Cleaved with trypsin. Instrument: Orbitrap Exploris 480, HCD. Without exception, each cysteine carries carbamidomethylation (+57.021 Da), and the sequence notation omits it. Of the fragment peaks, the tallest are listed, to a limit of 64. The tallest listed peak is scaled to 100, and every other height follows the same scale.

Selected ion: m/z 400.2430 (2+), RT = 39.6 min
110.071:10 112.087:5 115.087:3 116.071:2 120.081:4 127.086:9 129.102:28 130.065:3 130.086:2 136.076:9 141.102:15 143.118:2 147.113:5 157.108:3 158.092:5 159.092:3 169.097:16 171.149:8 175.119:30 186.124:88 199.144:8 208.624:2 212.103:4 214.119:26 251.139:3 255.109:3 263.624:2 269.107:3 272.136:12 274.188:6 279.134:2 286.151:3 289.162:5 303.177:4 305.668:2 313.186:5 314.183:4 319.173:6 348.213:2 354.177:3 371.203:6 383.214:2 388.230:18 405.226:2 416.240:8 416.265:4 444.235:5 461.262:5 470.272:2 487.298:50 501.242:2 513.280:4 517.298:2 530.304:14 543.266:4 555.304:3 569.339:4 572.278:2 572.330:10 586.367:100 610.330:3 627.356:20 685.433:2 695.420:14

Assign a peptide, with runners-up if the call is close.
- NVVVVNR | secure, 99%

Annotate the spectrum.
imm. R-NH3 (112.09), y1-H2O (157.11), y1-NH3 (158.09), int(VV-CO) (171.15), y1 (175.12), a2 (186.12), int(VV) (199.14), b2 (214.12), y2-NH3 (272.14), y2 (289.16), b3 (313.19), y3-NH3 (371.20), y3 (388.23), y4-NH3 (470.27), y4 (487.30), y5-NH3 (569.34), y5 (586.37), y6 (685.43)
Apparently also in the isolation window: RTWKPNLQR, 3+, precursor 400.23. Ions: y2 (303.18), b3 (444.24), y4 (530.30), b4 (572.33), y5 (627.36)